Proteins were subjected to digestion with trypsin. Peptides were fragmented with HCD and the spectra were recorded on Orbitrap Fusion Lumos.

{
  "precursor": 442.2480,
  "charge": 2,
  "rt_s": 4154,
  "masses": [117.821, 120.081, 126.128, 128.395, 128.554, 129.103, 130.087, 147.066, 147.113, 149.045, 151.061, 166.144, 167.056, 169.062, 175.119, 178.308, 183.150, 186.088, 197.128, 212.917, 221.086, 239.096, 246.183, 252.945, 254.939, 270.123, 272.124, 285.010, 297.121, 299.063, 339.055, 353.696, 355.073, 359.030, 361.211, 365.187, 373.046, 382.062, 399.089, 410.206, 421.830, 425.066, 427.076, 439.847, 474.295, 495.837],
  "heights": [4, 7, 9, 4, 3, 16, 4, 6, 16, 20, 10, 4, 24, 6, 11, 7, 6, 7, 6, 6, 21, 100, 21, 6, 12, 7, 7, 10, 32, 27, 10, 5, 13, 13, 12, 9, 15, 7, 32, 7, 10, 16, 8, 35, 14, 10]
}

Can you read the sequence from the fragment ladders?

Precursor m/z 442.2480 at 2+ works out to 882.481 Da neutral mass.

y-ion series, C-terminus onward, starting at 19.018 (water plus a proton):
y1 147.113: +128.095 = K
y2 246.183: +99.070 = V
y3 361.211: +115.028 = D
y4 474.295: +113.084 = L/I
Subtract the last y ion from the whole peptide (MH+): 409.19 = an unread stretch

b series, read from the N-terminus, starting from a proton (1.007):
b ion 169.062: +168.055 = an unread stretch
b ion 297.121: +128.059 = Q
b ion 410.206: +113.085 = L/I

That gives (168.055 Da)QLLDVK; these steps do not settle the rest. Any L could be I.

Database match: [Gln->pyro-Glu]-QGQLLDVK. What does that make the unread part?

[Gln->pyro-Glu]-QG weighs 168.053, for the gap of 168.055.
Whole peptide: calculated 882.481 Da, measured 882.481.

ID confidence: very strong, 99%
Ion assignments:
y1-18: 129.103
y1-17: 130.087
y1: 147.113
b2: 169.062
y2: 246.183
b3: 297.121
y3: 361.211
b4: 410.206
y4: 474.295